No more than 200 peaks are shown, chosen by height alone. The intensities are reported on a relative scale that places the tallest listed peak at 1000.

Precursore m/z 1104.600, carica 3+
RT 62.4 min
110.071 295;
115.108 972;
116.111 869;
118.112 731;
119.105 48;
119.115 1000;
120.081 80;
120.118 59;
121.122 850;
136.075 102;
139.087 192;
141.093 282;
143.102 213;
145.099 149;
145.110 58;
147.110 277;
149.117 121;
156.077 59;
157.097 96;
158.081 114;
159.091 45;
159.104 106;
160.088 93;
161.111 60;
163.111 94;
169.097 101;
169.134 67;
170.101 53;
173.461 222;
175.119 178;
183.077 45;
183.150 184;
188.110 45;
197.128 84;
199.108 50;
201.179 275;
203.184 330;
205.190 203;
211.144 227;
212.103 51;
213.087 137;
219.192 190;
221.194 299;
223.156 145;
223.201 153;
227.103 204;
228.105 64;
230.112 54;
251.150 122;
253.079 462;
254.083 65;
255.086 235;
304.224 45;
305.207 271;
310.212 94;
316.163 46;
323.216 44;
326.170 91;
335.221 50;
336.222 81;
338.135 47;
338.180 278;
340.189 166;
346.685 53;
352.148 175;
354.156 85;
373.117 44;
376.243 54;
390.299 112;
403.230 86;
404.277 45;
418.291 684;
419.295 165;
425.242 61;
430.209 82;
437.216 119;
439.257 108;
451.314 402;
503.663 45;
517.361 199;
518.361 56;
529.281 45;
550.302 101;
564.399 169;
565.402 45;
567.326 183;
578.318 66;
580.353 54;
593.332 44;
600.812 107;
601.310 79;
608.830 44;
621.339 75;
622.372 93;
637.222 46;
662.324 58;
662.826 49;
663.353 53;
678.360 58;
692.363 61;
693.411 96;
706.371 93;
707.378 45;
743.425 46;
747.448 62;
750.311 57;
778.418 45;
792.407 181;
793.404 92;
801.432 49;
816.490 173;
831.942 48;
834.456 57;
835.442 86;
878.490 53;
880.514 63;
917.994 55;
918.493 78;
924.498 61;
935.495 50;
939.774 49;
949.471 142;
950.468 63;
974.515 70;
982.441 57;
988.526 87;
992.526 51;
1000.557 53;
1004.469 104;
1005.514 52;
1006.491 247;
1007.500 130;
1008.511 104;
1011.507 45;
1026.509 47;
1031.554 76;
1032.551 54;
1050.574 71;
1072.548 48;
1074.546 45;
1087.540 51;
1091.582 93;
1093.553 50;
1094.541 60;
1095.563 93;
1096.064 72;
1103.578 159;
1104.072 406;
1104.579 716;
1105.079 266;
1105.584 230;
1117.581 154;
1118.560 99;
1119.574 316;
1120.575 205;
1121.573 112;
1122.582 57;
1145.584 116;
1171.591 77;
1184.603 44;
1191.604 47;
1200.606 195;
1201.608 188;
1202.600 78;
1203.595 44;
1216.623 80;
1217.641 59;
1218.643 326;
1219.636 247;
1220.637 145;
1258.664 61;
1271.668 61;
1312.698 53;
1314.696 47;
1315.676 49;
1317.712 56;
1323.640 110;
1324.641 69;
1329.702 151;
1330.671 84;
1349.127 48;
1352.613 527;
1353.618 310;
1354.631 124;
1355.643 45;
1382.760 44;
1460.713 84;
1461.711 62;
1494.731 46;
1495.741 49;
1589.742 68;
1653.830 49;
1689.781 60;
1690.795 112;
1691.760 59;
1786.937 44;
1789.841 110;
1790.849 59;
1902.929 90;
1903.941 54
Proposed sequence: HIADLAGNPDLVLPVPAFNVINGGSHAGNK[iTRAQ8plex]
Confidence in the match: firm
Molecular formula: C141[13C]7H235N42[15N]O43
Monoisotopic mass: 3310.7729 Da
Share of listed intensity explained: 28%
Cleavages seen: 18 of 29
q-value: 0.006
Ion assignments: 110.071 = imm. H, 115.108 = reporter ion, 116.111 = reporter ion, 118.112 = reporter ion, 119.105 = reporter ion, 119.115 = reporter ion, 120.118 = reporter ion, 121.122 = reporter ion, 223.156 = a2, 251.150 = b2, 305.207 = intact tag, 437.216 = b4, 451.314 = y1, 550.302 = b5, 593.332 = a6, 621.339 = b6, 622.372 = y3, 678.360 = b7, 693.411 = y4, 792.407 = b8, 793.404 = b8 iso1, 974.515 = y7, 1004.469 = b10, 1031.554 = y8, 1032.551 = y8 iso1, 1117.581 = b11, 1145.584 = y9, 1216.623 = b12, 1258.664 = y10, 1312.698 = b13-NH3, 1317.712 = y23(2+), 1329.702 = b13, 1786.937 = y15

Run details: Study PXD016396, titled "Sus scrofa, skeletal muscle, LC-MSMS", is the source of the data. The sample under study is from Sus scrofa domesticus. The protease here was trypsin. Fragment spectra were generated by HCD and measured on Orbitrap Fusion.